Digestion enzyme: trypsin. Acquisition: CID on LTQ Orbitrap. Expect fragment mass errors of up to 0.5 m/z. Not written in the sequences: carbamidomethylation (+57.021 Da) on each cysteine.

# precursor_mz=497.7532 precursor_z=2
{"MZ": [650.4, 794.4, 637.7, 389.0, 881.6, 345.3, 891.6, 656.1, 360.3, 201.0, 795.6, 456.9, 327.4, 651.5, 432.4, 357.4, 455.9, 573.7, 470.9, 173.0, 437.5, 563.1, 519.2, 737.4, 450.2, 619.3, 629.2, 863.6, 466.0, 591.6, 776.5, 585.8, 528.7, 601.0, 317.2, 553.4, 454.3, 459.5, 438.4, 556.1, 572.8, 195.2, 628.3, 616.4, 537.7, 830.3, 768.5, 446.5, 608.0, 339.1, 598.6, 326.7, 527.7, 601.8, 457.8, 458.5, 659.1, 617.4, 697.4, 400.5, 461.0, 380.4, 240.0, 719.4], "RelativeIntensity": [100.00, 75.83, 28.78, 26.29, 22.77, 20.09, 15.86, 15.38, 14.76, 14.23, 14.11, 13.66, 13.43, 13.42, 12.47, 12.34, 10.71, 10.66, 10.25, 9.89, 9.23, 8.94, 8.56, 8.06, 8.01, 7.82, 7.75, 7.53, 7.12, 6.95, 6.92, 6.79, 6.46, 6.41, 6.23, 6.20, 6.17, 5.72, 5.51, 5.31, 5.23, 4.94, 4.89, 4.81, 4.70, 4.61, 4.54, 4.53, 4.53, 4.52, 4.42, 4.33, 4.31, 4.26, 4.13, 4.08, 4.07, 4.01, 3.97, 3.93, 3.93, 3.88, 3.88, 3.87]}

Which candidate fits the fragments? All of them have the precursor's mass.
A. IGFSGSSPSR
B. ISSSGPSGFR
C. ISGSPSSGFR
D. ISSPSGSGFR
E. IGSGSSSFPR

It's C: ISGSPSSGFR.

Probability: 99%
Fragment matches: y5 553.4, y6 650.4, y7 737.4, y8 794.4, y9 881.6, b2 201.0, b4 345.3, b7 616.4, y7-18 719.4, y8-18 776.5, y8-18(2+) 389.0, y9-18 863.6, y9-18(2+) 432.4, a2 173.0, y6 13C 651.5, y8 13C 795.6